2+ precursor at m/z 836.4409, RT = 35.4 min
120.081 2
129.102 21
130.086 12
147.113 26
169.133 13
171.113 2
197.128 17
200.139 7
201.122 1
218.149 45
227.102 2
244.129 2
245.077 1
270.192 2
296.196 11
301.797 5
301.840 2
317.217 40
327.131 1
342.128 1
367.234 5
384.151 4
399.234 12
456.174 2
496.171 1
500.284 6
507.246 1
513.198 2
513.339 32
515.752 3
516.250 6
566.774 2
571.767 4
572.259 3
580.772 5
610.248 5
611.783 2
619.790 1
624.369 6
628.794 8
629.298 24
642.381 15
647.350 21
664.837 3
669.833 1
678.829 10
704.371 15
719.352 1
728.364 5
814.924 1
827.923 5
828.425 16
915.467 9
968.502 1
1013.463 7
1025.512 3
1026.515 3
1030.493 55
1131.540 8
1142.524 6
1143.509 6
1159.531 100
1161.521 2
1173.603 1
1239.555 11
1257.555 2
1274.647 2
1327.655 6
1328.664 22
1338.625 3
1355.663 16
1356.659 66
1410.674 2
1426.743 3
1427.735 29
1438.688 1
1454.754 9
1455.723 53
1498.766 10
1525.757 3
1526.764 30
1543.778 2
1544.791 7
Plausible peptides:
* RLETFGPNDEPVVAK [99%]
PTMs: none | Chemical formula: C74H118N20O24 | Calculated mass: 1670.8628 Da | Backbone bonds with an ion: 12 of 14 | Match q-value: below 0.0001 | Source protein: 3-phytase (SMACR_08881, A0A8S9A3P7) | Location: 99-113 | Measured neutral mass: 1670.867 Da
Peak labels:
- 1159.53: b10
- 1030.49: b9
- 218.15: y2
- 317.22: y3
- 513.34: y5
- 147.11: y1
- 129.10: y1-H2O
- 647.35: b5
- 197.13: internal PV
- 1355.66: b12
- 704.37: b6
- 642.38: y6
- 169.13: internal PV-CO
- 399.23: b3
- 130.09: y1-NH3
- 1239.56: b11-NH3
- 296.20: internal PVV
- 915.47: b8
- 1131.54: a10
- 628.79: b11++
- 200.14: y2-H2O
- 1013.46: b9-NH3
- 500.28: b4
- 624.37: y6-H2O
- 1327.66: a12
- 827.92: p-NH3++
- 367.23: internal PVVA
- 384.15: internal GPND
- 1525.76: b14
- 515.75: b9++
- 1338.63: b12-NH3
- 227.10: internal EP
- 456.17: internal PNDE
- 270.19: b2
- 120.08: F immonium
- 171.11: internal VA
- 968.50: y9
- 201.12: y2-NH3
- 619.79: b11-H2O++
- 327.13: internal PND
- 245.08: internal DE
- 719.35: b13-NH3++
- 342.13: internal DEP

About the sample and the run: Taxonomy: Sordaria macrospora. Conditions of this sample: strain: R19027 (wild type); genotype: wild type; genome: PRJNA391581; material: mycelium; time: 7 days; medium: BMM liquid medium; method: trypsin digestion, pH 8. The digesting enzyme was trypsin.